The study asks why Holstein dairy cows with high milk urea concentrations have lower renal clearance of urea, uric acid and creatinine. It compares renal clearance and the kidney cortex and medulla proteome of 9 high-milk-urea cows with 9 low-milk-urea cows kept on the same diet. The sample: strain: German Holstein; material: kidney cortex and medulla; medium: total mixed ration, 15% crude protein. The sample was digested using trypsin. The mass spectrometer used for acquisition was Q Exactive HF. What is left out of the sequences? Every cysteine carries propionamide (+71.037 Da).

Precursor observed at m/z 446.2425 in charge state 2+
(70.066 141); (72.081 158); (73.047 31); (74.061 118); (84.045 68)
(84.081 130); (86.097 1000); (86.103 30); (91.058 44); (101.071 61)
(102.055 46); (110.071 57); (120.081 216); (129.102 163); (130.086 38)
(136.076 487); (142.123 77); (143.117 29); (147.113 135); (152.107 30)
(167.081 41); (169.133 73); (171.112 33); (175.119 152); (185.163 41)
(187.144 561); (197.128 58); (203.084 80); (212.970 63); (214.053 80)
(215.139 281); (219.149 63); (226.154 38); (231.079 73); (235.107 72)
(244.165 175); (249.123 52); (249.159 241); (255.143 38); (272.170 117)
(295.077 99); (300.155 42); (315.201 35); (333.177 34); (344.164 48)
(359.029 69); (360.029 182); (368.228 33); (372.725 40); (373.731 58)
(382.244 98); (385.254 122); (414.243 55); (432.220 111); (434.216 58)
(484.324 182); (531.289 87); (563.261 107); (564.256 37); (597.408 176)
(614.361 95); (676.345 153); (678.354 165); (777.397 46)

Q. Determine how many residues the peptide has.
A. Its length is 7 residues.

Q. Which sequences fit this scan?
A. M(ox)M(ox)LVLPR, probability 99%

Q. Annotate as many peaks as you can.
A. {"86.10": "imm. L/I", "484.32": "y4+", "597.41": "y5+", "72.08": "imm. V", "175.12": "y1+", "70.07": "imm. P", "385.25": "y3+", "272.17": "y2+", "295.08": "b2+", "231.08": "b2-CH4SO+", "414.24": "p-CH4SO++", "344.16": "b3-CH4SO+", "372.73": "y6++", "255.14": "y2-NH3+", "368.23": "y3-NH3+"}

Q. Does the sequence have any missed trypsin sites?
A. Zero missed sites.

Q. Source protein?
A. medium-chain acyl-CoA ligase (ACSM5, E1BHV3), residues 118 to 124.

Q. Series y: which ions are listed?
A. y1, y2, y3, y4, y5 and y6.

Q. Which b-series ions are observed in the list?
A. b2.